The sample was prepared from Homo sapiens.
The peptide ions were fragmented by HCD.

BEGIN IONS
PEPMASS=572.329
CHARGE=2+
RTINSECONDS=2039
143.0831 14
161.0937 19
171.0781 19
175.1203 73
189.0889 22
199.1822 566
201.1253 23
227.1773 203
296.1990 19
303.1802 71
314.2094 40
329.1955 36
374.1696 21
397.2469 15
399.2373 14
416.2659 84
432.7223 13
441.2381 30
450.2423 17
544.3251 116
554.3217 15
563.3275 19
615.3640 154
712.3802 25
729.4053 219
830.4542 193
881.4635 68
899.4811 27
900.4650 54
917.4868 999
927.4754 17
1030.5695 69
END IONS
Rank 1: LLSTNAQLQR (99%)
Elemental formula: C48H86N16O16
Intensity explained: 94%
Measured neutral mass: 1142.643 Da
Order taken from the database: none
Matched peaks: 175.1203 [y(1)] | 303.1802 [y(2)] | 416.2659 [y(3)] | 544.3251 [y(4)] | 615.3640 [y(5)] | 729.4053 [y(6)] | 830.4542 [y(7)] | 917.4868 [y(8)] | 1030.5695 [y(9)] | 227.1773 [b(2)] | 314.2094 [b(3)] | 399.2373 [y(3)-NH3] | 712.3802 [y(6)-NH3] | 899.4811 [y(8)-H2O] | 900.4650 [y(8)-NH3] | 450.2423 [y(8)-H2O++] | 296.1990 [b(3)-H2O] | 397.2469 [b(4)-H2O] | 199.1822 [a(2)] | 563.3275 [p-H2O++] | 161.0937 [int(ST-CO)] | 171.0781 [int(ST-H2O)] | 189.0889 [int(ST)] | 201.1253 [int(LS)] | 374.1696 [int(STNA)]